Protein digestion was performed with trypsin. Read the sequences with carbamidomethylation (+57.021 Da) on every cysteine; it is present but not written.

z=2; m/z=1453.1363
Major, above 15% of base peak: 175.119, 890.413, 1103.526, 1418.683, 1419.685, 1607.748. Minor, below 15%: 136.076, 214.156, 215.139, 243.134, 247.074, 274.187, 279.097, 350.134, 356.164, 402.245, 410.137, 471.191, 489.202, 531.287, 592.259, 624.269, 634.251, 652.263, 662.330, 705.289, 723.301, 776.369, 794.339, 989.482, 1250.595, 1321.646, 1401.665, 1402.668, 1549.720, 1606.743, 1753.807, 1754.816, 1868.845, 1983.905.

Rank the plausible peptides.
ELMDYAAENS[Formyl]FGMPAFNVNNMEQVR (90%)

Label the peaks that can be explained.
1419.685 -> y12 isotope; 1418.683 -> y12; 890.413 -> y7; 1103.526 -> y9; 1607.748 -> y14 isotope; 175.119 -> y1; 402.245 -> y3; 1250.595 -> y10; 1606.743 -> y14; 705.289 -> b6-H2O; 471.191 -> b4-H2O; 634.251 -> b5-H2O; 989.482 -> y8; 531.287 -> y4; 1754.816 -> y15 isotope; 662.330 -> y5; 723.301 -> b6; 776.369 -> y6; 1402.668 -> y12-NH3 isotope; 489.202 -> b4; 247.074 -> internal-MD; 274.187 -> y2; 243.134 -> b2; 1401.665 -> y12-NH3; 1549.720 -> y13; 794.339 -> b7; 350.134 -> internal-DYA; 1753.807 -> y15; 215.139 -> a2; 356.164 -> b3-H2O; 136.076 -> immonium Y; 410.137 -> internal-MDY; 652.263 -> b5; 279.097 -> internal-DY; 1868.845 -> y16; 624.269 -> a5